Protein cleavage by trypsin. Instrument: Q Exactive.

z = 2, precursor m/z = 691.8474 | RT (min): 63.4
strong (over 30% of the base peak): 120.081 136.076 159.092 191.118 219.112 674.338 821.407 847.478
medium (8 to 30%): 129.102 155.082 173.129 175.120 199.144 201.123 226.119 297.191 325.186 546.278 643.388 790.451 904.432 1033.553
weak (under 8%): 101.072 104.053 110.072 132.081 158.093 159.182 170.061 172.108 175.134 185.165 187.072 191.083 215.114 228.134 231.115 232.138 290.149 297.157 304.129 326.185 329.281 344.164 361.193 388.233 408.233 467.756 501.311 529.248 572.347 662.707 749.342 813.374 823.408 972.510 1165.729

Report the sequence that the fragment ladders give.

The neutral mass calculated from the precursor m/z 691.8474 and charge 2+ is 1381.680 Da.

y series, C-terminal residue first, counted from water plus a proton (19.018):
y1 175.120: +156.102 = R
y2 232.138: +57.018 = G
y? 388.233: +156.095 = a gap, perhaps R, or G + V
y? 501.311: +113.078 = L/I
y? 572.347: +71.036 = A
y? 643.388: +71.041 = A
y? 790.451: +147.063 = F
y? 847.478: +57.027 = G
y? 1033.553: +186.075 = W
MH+ minus the last y ion: 349.13 = a gap, perhaps W + Y

These singly charged ions give only part of the sequence: [349.13]WGFAAL[156.095]GR. Any L could be I.

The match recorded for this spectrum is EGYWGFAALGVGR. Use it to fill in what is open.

EGY weighs 349.127, for the gap of 349.13.
GV weighs 156.090, for the gap of 156.095.
The peptide's calculated mass is 1381.678 Da.

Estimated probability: 0.99
Assigned peaks: 120.08 [immonium F]; 847.48 [y9]; 136.08 [immonium Y]; 191.12 [int FA-CO]; 159.09 [immonium W]; 219.11 [int FA]; 643.39 [y7]; 175.12 [y1]; 1033.55 [y10]; 790.45 [y8]; 187.07 [b2]; 388.23 [y4]; 158.09 [y1-NH3]; 572.35 [y6]; 501.31 [y5]; 215.11 [y2-NH3]; 290.15 [int FAA]; 232.14 [y2]